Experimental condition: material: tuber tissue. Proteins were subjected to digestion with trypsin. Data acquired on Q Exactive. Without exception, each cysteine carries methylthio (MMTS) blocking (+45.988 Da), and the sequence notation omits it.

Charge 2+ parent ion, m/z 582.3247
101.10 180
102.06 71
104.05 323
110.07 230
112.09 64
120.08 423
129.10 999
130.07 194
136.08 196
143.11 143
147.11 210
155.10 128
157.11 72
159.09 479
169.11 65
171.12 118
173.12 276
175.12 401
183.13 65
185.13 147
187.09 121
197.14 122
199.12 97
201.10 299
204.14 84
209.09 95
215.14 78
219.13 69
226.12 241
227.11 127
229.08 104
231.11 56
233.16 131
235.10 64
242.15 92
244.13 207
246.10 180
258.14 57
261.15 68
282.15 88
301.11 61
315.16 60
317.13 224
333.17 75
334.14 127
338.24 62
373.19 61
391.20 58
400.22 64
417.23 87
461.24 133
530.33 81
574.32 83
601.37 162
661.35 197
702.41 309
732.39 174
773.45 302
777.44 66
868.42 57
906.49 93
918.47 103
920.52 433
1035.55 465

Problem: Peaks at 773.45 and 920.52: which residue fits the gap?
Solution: The difference is 147.07, which corresponds to phenylalanine (F), residue mass 147.07.

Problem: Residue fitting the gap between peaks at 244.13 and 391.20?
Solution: A gap of 147.07 fits phenylalanine (F), residue mass 147.07.

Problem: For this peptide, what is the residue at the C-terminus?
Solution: Arginine, symbol R.

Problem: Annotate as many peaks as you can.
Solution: y1 at 175.12 | y4 at 530.33 | y5 at 601.37 | y6 at 702.41 | y7 at 773.45 | y8 at 920.52 | y9 at 1035.55 | b2 at 244.13 | b3 at 391.20 | y3-NH3 at 400.22 | b2-H2O at 226.12 | b3-H2O at 373.19 | imm F at 120.08

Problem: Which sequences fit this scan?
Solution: KDFATAILER
Probability correct: 0.99

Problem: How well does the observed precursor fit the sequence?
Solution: Expected m/z 582.3246; deviation +0.2 ppm.

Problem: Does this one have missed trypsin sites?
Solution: The sequence shows 1: after K1.